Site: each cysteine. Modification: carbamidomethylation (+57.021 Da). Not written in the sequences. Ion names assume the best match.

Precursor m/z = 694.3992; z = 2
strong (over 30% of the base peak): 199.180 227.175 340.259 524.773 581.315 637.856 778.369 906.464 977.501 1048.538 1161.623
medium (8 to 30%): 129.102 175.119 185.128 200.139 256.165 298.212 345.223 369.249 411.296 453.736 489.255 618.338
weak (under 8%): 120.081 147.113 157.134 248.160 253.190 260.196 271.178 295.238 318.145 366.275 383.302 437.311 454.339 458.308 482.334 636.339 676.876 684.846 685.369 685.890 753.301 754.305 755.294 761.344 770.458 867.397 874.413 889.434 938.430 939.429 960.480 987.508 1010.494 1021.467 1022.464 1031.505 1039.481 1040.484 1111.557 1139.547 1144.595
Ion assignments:
b2: 227.175
y10²⁺: 581.315
y6: 778.369
y8: 977.501
y9: 1048.538
a2: 199.180
y7: 906.464
y10: 1161.623
y9²⁺: 524.773
b3: 340.259
y11²⁺: 637.856
y8²⁺: 489.255
y7²⁺: 453.736
y5: 618.338
internal LLA: 298.212
internal LLAA: 369.249
b4: 411.296
y1: 175.119
internal LAA: 256.165
y3: 345.223
internal LA: 185.128
internal AK: 200.139
y4: 458.308
a4: 383.302
precursor-NH3²⁺: 685.890
b5: 482.334
internal LA-CO: 157.134
y2-NH3: 271.178
a5: 454.339
y9-NH3: 1031.505
y6-NH3: 761.344
y8-NH3: 960.480
y7-NH3: 889.434
y10-NH3: 1144.595
b7: 770.458
Putative IDs:
1. LLLAAKCCLGLR [confident, 99%]
Modifications: only the fixed ones
Elemental formula: C60H110N18O15S2
Explained intensity: 88%
Backbone bonds with an ion: 10 of 11
Observed mass: 1386.784 Da
Residues the ladder does not order: G10-L11

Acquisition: The sample: run type: standard. MS2 fragmentation method: HCD. The peptides are synthetic standards.